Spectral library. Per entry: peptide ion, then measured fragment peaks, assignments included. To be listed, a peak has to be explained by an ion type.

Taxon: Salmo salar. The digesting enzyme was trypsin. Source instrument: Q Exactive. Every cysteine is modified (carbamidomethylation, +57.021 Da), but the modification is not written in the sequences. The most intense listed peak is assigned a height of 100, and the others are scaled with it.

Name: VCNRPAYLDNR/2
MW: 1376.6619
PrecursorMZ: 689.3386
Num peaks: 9
175.119 13 y1
260.106 4 b2
272.135 19 y2-NH3
289.162 100 y2
404.189 4 y3
610.277 5 b5-NH3
680.826 8 precursor-NH3^2+
848.422 11 y7
1089.516 65 b9
Certainty: 85%

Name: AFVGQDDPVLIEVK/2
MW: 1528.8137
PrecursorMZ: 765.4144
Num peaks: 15
191.118 88 a2
219.113 100 b2
246.182 19 y2
310.213 20 int PVL
318.181 12 b3
357.213 30 y3-H2O
375.229 24 y3
416.142 5 int GQDD
488.311 26 y4
552.339 14 int PVLIE
601.389 27 y5
797.515 73 y7
912.544 19 y8
1027.566 18 y9
1212.647 41 y11
Certainty: 99%